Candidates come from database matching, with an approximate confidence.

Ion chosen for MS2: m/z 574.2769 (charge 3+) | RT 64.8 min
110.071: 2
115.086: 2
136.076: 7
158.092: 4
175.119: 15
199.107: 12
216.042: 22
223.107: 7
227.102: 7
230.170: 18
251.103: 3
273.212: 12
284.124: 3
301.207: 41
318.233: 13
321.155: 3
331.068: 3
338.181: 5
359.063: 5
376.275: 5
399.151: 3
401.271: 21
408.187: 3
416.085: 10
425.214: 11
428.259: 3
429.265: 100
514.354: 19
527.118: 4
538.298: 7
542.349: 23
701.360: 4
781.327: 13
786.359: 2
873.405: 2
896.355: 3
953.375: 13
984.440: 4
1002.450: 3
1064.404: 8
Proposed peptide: [+229.1629]-AQIPEGDY[+79.9663]LSYR
Conf.: confident, 99%
Could also be: none found
Calculated monoisotopic mass: 1719.8072 Da
Precursor error: +1.0 ppm
Bonds covered: 10 of 11
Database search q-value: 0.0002
Protein: Erbin (ERBIN, Q96RT1)
Observed mass: 1719.809 Da
Order not shown by the fragments: P4-E5
Fragment matches: 136.076 (imm. Y), 158.092 (y1-NH3), 175.119 (y1), 199.107 (internal PE-CO), 216.042 (imm. Y(ph)), 223.107 (internal SY-CO), 227.102 (internal PE), 230.170 (intact tag), 251.103 (internal SY), 273.212 (a1), 284.124 (internal PEG), 301.207 (b1), 321.155 (y2-NH3), 331.068 (internal DY[+79.9663]-CO), 338.181 (y2), 359.063 (internal DY[+79.9663]), 399.151 (internal PEGD), 401.271 (a2), 408.187 (y3-NH3), 416.085 (internal GDY[+79.9663]), 425.214 (y3), 429.265 (b2), 514.354 (a3), 538.298 (y4), 542.349 (b3), 781.327 (y5), 896.355 (y6), 953.375 (y7), 1064.404 (y8-H2O)

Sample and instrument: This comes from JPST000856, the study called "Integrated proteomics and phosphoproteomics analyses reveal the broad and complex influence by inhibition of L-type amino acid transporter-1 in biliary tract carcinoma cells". The sample was sourced from Homo sapiens. Sample details: strain: KKU-213; material: biliary tract cancer cells; extract: IMAC phosphopeptide enrichment. The digestion used trypsin. Instrument of acquisition: Q Exactive.